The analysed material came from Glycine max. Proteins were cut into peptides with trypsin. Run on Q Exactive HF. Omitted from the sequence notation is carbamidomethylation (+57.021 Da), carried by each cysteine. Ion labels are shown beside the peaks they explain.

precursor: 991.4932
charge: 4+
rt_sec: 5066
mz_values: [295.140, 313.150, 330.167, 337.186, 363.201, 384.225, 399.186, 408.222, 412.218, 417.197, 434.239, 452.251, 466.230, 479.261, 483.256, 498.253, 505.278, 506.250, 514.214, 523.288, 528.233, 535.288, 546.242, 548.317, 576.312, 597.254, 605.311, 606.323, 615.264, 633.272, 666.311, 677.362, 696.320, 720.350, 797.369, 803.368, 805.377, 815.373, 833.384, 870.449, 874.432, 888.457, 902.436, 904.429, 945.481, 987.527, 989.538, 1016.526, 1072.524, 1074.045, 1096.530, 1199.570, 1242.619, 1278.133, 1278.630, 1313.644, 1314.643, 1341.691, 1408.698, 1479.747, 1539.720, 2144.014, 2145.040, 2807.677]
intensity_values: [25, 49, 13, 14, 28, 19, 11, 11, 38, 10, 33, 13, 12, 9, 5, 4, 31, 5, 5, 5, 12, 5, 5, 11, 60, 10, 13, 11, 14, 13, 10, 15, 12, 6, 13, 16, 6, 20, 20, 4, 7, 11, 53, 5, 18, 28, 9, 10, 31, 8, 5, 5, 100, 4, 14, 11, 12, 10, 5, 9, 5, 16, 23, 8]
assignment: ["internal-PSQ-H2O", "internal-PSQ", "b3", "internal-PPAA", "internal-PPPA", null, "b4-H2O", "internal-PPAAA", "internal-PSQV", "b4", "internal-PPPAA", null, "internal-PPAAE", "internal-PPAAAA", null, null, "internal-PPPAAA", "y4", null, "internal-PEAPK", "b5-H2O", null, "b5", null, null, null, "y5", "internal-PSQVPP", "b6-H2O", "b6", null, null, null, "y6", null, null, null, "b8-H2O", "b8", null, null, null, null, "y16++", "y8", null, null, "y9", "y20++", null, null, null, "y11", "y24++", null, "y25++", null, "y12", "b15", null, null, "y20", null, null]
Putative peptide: TVESESVTPPPAAAAPSQVPPAAEAEHVPEAPKDVTEEK [90%]
Modifications: none
Elemental formula: C172H272N44O63
Theoretical neutral mass: 3961.9433 Da
Matched intensity: 60%
Backbone bonds with an ion: 16 of 38
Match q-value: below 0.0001
Neutral mass: 3961.944 Da
Residues whose order the peaks leave open: T1-E3, V7-T8, P9-A14, P16-V19, P20-A23, E24-H27, P29-E30, P32-K33, T36-K39